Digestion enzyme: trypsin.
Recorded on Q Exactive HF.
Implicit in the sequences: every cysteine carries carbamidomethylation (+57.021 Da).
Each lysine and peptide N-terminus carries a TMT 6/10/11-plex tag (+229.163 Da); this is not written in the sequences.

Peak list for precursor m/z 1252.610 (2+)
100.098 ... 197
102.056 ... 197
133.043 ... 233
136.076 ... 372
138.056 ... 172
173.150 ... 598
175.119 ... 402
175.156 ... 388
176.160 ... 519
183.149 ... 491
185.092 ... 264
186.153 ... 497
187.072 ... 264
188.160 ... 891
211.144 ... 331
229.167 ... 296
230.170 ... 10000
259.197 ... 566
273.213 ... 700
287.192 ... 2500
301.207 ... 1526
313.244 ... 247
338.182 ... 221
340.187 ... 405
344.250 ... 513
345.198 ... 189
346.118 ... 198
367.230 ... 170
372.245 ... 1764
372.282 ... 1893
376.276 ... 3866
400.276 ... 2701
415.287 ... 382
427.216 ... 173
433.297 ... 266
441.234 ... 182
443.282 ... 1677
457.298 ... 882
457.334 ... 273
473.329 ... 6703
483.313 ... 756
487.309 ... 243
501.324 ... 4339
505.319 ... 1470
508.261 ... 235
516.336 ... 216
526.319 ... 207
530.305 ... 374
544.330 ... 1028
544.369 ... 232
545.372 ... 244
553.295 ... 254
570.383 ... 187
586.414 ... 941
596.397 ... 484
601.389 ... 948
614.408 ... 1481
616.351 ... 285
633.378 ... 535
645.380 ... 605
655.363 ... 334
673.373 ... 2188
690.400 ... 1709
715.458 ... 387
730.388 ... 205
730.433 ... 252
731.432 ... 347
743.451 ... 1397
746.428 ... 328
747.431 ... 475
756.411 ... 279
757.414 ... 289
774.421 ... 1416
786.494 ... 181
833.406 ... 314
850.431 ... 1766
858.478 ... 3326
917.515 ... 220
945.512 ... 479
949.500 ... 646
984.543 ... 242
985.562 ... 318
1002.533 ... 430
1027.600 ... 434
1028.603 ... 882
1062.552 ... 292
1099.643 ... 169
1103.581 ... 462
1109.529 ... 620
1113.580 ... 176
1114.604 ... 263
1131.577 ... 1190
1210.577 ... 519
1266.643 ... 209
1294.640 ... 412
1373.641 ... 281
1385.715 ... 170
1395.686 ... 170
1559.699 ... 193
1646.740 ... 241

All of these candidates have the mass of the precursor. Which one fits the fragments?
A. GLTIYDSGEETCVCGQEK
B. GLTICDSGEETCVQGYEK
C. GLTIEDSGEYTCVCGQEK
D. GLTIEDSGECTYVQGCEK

Option C.

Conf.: high
Annotated peaks:
m/z 102.056: imm. E
m/z 133.043: imm. C(cam)
m/z 136.076: imm. Y
m/z 187.072: int(GE)
m/z 230.170: intact tag
m/z 259.197: a1+
m/z 287.192: b1+
m/z 346.118: int(CGQ)
m/z 372.282: a2+
m/z 376.276: y1+
m/z 400.276: b2+
m/z 473.329: a3+
m/z 483.313: b3-H2O+
m/z 487.309: y2-H2O+
m/z 501.324: b3+
m/z 505.319: y2+
m/z 586.414: a4+
m/z 596.397: b4-H2O+
m/z 614.408: b4+
m/z 616.351: y3-NH3+
m/z 633.378: y3+
m/z 673.373: y4-NH3+
m/z 690.400: y4+
m/z 715.458: a5+
m/z 743.451: b5+
m/z 833.406: y5-NH3+
m/z 850.431: y5+
m/z 858.478: b6+
m/z 917.515: a7+
m/z 945.512: b7+
m/z 949.500: y6+
m/z 1002.533: b8+
m/z 1103.581: a9+
m/z 1109.529: y7+
m/z 1131.577: b9+
m/z 1210.577: y8+
m/z 1266.643: a10+
m/z 1294.640: b10+
m/z 1373.641: y9+
m/z 1395.686: b11+
m/z 1559.699: y11+
m/z 1646.740: y12+